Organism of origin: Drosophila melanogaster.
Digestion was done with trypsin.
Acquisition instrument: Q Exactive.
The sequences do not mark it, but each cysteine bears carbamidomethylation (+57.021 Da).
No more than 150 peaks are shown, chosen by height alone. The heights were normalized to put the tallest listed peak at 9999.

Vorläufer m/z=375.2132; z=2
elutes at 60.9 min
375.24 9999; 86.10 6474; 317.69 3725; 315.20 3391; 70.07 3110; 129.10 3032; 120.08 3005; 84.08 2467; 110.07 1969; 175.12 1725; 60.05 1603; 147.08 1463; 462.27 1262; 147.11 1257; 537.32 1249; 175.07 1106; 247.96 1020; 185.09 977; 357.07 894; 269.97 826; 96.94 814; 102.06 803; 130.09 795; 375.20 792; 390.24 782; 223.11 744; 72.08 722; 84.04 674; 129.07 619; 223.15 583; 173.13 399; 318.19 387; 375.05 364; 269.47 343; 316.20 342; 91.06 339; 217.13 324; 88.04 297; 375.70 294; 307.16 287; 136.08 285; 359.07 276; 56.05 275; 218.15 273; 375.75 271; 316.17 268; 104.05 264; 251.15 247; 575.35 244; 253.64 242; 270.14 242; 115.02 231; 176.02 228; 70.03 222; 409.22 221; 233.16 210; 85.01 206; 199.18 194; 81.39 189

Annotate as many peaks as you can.
147.11 y1+ | 218.15 y2+ | 315.20 y3+ | 462.27 y4+ | 575.35 y5+ | 175.07 b2+ | 129.10 y1-H2O+ | 130.09 y1-NH3+ | 270.14 b3-H2O+ | 60.05 a1+ | 147.08 a2+ | 70.07 immonium P | 84.08 immonium K-NH3 | 86.10 immonium L/I | 120.08 immonium F | 316.20 y3+ 13C

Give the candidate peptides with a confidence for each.
SSLFPAK
Conf.: near certain, 99%
Runners-up: none

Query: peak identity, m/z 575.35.
You are looking at y5+ at m/z 575.35, which corresponds to the last 5 residues (LFPAK), charge 1+.

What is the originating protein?
RNA-binding protein spenito (nito, Q7KMJ6), residues 643 to 649.